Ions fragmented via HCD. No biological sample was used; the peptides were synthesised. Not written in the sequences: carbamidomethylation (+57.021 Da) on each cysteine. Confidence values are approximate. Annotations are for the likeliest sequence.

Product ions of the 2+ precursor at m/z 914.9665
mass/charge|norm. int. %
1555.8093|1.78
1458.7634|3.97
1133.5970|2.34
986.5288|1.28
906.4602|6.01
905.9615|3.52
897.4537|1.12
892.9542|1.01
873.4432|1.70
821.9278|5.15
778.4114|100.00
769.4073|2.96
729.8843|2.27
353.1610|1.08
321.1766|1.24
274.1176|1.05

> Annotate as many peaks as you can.
274.1176: b2
321.1766: y3
353.1610: b3-H2O
729.8843: y12²⁺
769.4073: y13-H2O²⁺
778.4114: y13²⁺
821.9278: y14²⁺
873.4432: y7
905.9615: prec-H2O²⁺
906.4602: prec-NH3²⁺
986.5288: y8
1133.5970: y9
1458.7634: y12
1555.8093: y13

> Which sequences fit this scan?
WSPPEVFLFNKYSSK
Certainty: almost certain, 99%

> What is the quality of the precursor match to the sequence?
Calculation gives m/z 914.9671, hence an error of -0.6 ppm.

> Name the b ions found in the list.
b2.

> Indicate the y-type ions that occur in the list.
y3, y7, y8, y9, y12, y13 and y14.